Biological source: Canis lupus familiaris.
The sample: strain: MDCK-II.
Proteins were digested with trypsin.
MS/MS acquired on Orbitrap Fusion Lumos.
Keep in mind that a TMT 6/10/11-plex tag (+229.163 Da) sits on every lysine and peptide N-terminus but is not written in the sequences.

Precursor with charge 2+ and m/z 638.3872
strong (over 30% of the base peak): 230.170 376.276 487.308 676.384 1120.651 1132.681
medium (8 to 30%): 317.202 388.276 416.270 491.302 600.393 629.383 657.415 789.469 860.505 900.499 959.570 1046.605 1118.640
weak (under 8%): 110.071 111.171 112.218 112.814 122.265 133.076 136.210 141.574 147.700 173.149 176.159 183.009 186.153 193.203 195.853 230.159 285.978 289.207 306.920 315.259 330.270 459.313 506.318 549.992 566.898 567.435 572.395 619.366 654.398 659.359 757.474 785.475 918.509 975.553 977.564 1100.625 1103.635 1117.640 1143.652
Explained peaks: 376.28 y1, 491.30 y2, 619.37 y3, 676.38 y4, 789.47 y5, 860.51 y6, 959.57 y7, 317.20 b1, 416.27 b2, 487.31 b3, 600.39 b4, 657.42 b5, 785.48 b6, 900.50 b7, 659.36 y4-NH3, 289.21 a1, 388.28 a2, 459.31 a3, 572.40 a4, 757.47 a6, 629.38 precursor-H2O++, 230.17 cleaved tag
Shortlist:
1. SVALGQDK 99%
Modifications: only the fixed ones
Elemental formula: C50[13C]8H100N12[15N]2O17
Calculated monoisotopic mass: 1274.7600 Da
Error: -0.1 ppm
Matched intensity: 58%
Neutral mass: 1274.760 Da